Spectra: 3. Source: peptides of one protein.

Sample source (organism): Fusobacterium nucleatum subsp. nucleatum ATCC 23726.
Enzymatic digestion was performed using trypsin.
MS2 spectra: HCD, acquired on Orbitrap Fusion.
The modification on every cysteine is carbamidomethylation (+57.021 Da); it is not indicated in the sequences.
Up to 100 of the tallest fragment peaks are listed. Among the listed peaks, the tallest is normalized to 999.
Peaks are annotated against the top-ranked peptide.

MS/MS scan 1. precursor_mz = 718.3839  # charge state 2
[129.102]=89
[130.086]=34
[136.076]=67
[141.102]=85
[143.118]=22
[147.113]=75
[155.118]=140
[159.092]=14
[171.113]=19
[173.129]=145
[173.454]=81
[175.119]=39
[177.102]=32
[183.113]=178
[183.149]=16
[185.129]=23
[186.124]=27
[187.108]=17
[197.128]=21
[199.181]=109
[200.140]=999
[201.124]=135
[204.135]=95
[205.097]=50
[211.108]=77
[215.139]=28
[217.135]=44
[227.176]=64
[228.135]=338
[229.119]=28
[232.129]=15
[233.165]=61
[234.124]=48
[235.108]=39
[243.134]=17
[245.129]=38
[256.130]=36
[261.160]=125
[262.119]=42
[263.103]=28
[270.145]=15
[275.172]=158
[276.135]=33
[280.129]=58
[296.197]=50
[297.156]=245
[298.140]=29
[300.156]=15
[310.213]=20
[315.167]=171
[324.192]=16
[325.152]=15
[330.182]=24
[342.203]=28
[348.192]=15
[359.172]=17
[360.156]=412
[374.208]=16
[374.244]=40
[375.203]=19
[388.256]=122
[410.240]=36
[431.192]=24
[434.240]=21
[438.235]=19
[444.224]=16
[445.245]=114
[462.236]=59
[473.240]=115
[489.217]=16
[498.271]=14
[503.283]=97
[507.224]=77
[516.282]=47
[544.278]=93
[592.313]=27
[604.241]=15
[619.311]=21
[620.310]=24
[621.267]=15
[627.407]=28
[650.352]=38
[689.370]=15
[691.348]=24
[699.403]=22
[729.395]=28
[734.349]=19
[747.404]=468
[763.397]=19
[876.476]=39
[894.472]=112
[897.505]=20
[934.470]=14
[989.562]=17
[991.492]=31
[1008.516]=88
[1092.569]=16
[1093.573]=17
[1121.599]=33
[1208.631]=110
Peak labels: [(147.113, "y1 +K"), (204.135, "y2 +G"), (275.172, "y3 +A"), (388.256, "y4 +I"), (503.283, "y5 +D"), (650.352, "y6 +F"), (747.404, "y7 +P"), (374.208, "y7++"), (894.472, "y8 +F"), (1008.516, "y9 +N"), (1121.599, "y10 +L"), (1208.631, "y11 +S"), (228.135, "b2 +NI"), (315.167, "b3 +S"), (689.370, "b6 +LNF"), (129.102, "y1-H2O"), (130.086, "y1-NH3"), (186.124, "y2-H2O"), (187.108, "y2-NH3"), (729.395, "y7-H2O"), (991.492, "y9-NH3"), (211.108, "b2-NH3"), (297.156, "b3-H2O"), (298.140, "b3-NH3"), (410.240, "b4-H2O"), (200.140, "a2"), (173.129, "internal-IS-CO"), (183.113, "internal-IS-H2O"), (185.129, "internal-IA"), (201.124, "internal-IS"), (217.135, "internal-FP-CO"), (229.119, "internal-DI"), (234.124, "internal-NF-CO"), (235.108, "internal-FD-CO"), (245.129, "internal-FP"), (262.119, "internal-NF"), (263.103, "internal-FD"), (300.156, "internal-DIA"), (359.172, "internal-NFP"), (360.156, "internal-PFD"), (375.203, "internal-LNF"), (462.236, "internal-SLNF"), (473.240, "internal-PFDI"), (507.224, "internal-FPFD"), (544.278, "internal-PFDIA")]
Leading candidate: NISLNFPFDIAGK
How sure: 0.99
Also possible: -

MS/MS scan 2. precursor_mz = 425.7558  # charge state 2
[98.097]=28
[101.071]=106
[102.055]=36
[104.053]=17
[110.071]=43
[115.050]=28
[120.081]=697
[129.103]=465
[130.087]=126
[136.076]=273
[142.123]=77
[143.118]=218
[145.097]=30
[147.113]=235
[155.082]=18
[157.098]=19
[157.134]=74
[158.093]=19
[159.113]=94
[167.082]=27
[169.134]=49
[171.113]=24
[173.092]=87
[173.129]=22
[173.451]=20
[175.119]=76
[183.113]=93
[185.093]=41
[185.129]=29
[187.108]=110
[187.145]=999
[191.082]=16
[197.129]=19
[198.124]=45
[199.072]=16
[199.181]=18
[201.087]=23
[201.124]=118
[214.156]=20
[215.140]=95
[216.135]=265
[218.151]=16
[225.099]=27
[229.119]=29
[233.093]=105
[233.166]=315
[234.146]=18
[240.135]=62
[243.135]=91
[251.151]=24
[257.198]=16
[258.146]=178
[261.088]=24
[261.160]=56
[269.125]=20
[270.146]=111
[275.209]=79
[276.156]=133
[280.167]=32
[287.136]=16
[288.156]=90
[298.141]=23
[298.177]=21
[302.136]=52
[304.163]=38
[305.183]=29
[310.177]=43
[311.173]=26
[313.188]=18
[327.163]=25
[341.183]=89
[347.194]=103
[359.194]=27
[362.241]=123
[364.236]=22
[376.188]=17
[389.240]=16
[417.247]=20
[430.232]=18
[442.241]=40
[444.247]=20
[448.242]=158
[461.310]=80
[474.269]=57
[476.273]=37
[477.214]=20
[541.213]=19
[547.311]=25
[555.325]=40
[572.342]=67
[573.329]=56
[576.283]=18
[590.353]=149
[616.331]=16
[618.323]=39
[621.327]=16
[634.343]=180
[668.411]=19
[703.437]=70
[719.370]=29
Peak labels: [(147.113, "y1 +K"), (275.209, "y2 +K"), (362.241, "y3 +S"), (461.310, "y4 +V"), (590.353, "y5 +E"), (703.437, "y6 +L"), (261.160, "b2 +FL"), (129.103, "y1-H2O"), (130.087, "y1-NH3"), (257.198, "y2-H2O"), (572.342, "y5-H2O"), (573.329, "y5-NH3"), (233.166, "a2"), (417.247, "precursor-NH3++"), (444.247, "internal-EVSK"), (102.055, "imm(E)"), (120.081, "imm(F)")]
Leading candidate: FLEVSKK
How sure: 0.99
Also possible: -
Likely also present: TISVTAEK, charge 2, m/z 424.74; its peaks: b2 215.140, y2 276.156, y3 347.194, y4 448.242, y5 547.311, y6 634.343

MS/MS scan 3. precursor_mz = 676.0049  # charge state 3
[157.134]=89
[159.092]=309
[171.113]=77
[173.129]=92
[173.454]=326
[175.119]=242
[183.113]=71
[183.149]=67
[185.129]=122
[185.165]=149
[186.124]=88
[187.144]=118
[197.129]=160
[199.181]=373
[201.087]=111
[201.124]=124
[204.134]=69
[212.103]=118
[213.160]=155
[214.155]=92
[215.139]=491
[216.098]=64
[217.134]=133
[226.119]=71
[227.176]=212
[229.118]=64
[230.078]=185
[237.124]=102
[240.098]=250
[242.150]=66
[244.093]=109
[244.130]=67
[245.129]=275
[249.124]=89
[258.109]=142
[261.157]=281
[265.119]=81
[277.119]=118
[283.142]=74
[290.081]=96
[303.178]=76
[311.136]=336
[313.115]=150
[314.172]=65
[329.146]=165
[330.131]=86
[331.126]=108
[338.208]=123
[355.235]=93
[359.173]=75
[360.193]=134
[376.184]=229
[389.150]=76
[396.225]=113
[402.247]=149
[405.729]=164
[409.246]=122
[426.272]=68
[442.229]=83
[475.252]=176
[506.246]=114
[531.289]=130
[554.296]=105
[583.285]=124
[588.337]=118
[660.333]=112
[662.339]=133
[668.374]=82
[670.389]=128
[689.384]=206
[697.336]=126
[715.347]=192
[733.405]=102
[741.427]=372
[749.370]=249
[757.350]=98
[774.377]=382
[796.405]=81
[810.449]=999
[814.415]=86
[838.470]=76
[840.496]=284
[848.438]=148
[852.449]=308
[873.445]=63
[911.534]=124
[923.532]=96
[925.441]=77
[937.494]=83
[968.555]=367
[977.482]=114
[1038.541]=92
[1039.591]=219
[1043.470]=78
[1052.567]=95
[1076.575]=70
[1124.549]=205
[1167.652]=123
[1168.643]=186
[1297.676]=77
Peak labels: [(261.157, "y2 +NK"), (376.184, "y3 +D"), (475.252, "y4 +V"), (588.337, "y5 +L"), (689.384, "y6 +T"), (852.449, "y7 +Y"), (1052.567, "y9 +SI"), (242.150, "b2 +QL"), (355.235, "b3 +L"), (426.272, "b4 +A"), (715.347, "b6 +CE"), (814.415, "b7 +V"), (244.130, "y2-NH3"), (338.208, "b3-NH3"), (409.246, "b4-NH3"), (697.336, "b6-H2O"), (796.405, "b7-H2O"), (1043.470, "b9-H2O"), (214.155, "a2")]
Leading candidate: QLLACEVCSIYTLVDNK
How sure: 0.99
Also possible: -
Likely also present: LGKFDYIICHGVFSWVNEEVQR, charge 4, m/z 674.84; its peaks: b2 171.113, y1 175.119, y2 303.178, y3 402.247, y4 531.289, y5 660.333, y6 774.377, y7 873.445

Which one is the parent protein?
Uncharacterized protein (HMPREF0397_0705, D5RBX0).

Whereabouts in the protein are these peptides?
QLLACEVCSIYTLVDNK (182-198), FLEVSKK (224-230), NISLNFPFDIAGK (231-243).

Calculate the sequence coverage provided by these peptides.
They cover 37 of 295 residues (13%).